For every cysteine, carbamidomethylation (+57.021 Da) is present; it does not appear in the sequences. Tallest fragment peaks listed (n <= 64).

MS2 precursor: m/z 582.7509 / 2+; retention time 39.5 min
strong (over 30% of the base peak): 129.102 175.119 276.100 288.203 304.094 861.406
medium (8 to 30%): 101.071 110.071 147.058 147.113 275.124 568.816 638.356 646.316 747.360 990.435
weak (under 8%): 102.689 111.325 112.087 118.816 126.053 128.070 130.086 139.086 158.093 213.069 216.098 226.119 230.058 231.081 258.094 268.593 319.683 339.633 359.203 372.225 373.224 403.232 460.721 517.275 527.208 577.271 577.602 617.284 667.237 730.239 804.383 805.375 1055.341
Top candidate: [+43.0058]-MEGGTENDLR - very high
Mods: carbamylation on the N-terminus | Elemental formula: C44H73N15O20S | Monoisotopic mass: 1163.4877 Da | Precursor error: -0.4 ppm | Backbone bonds with an ion: 9 of 9 | From protein: Serrate RNA effector molecule homolog (SRRT, Q9BXP5) | Location: 257-266 | Protein's organism: Homo sapiens | Measured neutral mass: 1163.487 Da | Stretches of unproven order: none
Labelled peaks: 112.09 imm(R-NH3) | 147.06 a1 | 158.09 y1-NH3 | 175.12 y1 | 216.10 internal GGT | 276.10 a2 | 288.20 y2 | 304.09 b2 | 403.23 y3 | 517.28 y4 | 646.32 y5 | 747.36 y6 | 804.38 y7 | 861.41 y8 | 990.44 y9

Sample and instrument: The sample originates from Homo sapiens. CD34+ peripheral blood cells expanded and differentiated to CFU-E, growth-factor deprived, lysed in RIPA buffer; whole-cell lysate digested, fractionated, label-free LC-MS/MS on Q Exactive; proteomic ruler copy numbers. Sample conditions: strain: primary erythroid progenitor (CFU-E) cells; material: whole cell lysate; clinical group: healthy donor; treatment: unstimulated, growth factor deprived; method: label-free LC-MS/MS, Q Exactive. Proteins were cut into peptides with trypsin. Fragment ions were generated by HCD.